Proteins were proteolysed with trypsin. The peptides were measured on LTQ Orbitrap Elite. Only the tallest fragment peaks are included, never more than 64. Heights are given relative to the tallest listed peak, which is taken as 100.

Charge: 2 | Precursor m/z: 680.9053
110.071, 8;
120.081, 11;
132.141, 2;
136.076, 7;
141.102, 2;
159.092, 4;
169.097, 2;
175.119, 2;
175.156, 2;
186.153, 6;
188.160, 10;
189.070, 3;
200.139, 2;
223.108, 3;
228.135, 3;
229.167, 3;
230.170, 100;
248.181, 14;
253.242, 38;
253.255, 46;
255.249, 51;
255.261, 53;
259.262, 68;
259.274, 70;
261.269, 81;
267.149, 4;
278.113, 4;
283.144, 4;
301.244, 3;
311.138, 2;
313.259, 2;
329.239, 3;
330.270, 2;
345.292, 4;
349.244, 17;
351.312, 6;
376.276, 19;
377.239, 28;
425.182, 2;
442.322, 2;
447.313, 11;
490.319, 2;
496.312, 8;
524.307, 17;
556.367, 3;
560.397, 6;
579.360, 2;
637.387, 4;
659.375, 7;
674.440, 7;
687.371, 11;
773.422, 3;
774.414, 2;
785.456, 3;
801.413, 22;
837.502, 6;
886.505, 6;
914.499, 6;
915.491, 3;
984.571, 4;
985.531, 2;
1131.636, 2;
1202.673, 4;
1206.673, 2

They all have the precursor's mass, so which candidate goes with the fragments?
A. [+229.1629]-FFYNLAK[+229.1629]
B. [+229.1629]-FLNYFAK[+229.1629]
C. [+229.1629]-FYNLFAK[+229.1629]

Choose A, [+229.1629]-FFYNLAK[+229.1629].

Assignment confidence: 99%
Peak assignments: cleaved tag at 230.170 | b1 at 377.239 | b4 at 801.413 | y1 at 376.276 | a1 at 349.244 | b2 at 524.307 | b3 at 687.371 | immonium F at 120.081 | y2 at 447.313 | a2 at 496.312 | a3 at 659.375 | immonium Y at 136.076 | y4 at 674.440 | y3 at 560.397 | b5 at 914.499 | a5 at 886.505 | y5 at 837.502 | y6 at 984.571 | a4 at 773.422 | int. FYN at 425.182 | b6 at 985.531